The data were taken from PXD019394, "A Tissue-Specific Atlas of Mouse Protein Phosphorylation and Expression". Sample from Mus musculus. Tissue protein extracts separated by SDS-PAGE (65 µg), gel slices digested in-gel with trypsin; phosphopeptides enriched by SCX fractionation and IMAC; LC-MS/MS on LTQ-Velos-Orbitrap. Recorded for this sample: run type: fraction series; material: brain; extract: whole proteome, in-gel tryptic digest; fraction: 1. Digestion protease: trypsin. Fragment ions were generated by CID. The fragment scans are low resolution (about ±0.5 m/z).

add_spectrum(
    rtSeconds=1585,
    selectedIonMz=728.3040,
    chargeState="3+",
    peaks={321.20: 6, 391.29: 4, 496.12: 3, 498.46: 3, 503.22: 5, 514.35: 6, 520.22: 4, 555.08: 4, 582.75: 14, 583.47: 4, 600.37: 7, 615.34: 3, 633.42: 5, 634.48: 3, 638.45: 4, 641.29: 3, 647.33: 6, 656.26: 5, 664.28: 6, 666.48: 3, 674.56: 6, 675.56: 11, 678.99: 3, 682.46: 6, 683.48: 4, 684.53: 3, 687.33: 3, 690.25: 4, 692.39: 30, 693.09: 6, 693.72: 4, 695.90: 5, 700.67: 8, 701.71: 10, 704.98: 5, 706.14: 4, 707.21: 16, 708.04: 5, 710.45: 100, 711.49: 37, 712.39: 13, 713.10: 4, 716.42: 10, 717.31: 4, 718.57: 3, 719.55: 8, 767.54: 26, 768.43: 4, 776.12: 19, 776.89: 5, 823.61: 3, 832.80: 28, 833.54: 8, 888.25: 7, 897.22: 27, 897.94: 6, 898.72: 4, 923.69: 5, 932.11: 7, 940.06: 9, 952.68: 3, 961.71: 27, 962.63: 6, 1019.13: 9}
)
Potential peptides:
- M[Oxidation]NEEIQEEPATSEDKDC[Propionamide]K (prob. 0.75)
- none of these (prob. 0.25)
Neutral mass: 2181.890 Da
Peak identities: y(2) at 321.20; b(4) at 520.22; y(10)^2 at 582.75; y(11)^2 at 647.33; y(13)^2 at 776.12; y(14)^2 at 832.80; y(15)^2 at 897.22; y(16)^2 at 961.71